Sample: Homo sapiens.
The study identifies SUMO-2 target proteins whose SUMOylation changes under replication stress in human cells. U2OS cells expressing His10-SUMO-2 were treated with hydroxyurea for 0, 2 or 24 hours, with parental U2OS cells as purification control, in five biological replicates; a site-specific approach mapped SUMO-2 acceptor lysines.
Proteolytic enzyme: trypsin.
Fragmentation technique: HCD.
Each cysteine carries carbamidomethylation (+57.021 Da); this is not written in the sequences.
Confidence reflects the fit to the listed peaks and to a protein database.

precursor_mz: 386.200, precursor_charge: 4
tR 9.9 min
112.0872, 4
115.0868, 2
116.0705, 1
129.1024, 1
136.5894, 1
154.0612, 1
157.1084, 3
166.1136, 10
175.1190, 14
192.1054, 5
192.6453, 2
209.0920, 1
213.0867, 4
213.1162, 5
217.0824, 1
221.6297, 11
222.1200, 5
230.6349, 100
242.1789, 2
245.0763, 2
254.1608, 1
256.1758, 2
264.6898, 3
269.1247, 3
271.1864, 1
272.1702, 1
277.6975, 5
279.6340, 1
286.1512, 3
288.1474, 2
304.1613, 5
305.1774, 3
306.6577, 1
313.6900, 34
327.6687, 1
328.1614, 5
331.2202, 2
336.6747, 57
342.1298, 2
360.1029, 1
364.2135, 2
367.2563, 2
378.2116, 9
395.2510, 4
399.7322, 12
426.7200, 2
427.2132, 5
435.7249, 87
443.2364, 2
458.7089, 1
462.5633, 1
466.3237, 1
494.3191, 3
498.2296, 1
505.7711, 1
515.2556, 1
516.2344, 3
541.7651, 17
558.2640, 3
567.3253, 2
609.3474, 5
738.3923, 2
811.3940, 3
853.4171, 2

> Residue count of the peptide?
A total of 12 residues.

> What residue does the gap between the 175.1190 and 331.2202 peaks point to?
That is a gap of 156.1012, so it matches arginine (R) (residue mass 156.1011).

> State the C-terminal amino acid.
Arginine, i.e. R.

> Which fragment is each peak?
{"230.6349": "y3++", "435.7249": "b7++", "336.6747": "y5++", "313.6900": "b5++", "541.7651": "b9++", "175.1190": "y1", "221.6297": "y3-H2O++", "166.1136": "y2++", "378.2116": "b6++", "222.1200": "y3-NH3++", "328.1614": "y5-NH3++", "427.2132": "b7-NH3++", "609.3474": "b5-NH3", "213.0867": "int. DP", "395.2510": "b3-NH3", "112.0872": "immonium R-NH3", "157.1084": "b2++", "494.3191": "b4-NH3", "286.1512": "int. ER", "305.1774": "b5-NH3++", "558.2640": "y4-NH3", "853.4171": "b7-NH3", "245.0763": "int. DE", "443.2364": "y3-NH3", "426.7200": "b7-H2O++", "331.2202": "y2", "342.1298": "int. EDP", "256.1758": "b4++", "738.3923": "b6-NH3", "288.1474": "y4++", "360.1029": "int. DED", "462.5633": "y11+++", "279.6340": "y4-NH3++", "327.6687": "y5-H2O++", "458.7089": "y7++", "498.2296": "int. PDER", "217.0824": "int. DE-CO"}

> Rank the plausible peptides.
  RRVVDEDPDERR	0.99

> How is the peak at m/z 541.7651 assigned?
You are looking at b9++ at m/z 541.7651, which corresponds to the first 9 residues (RRVVDEDPD), charge 2+.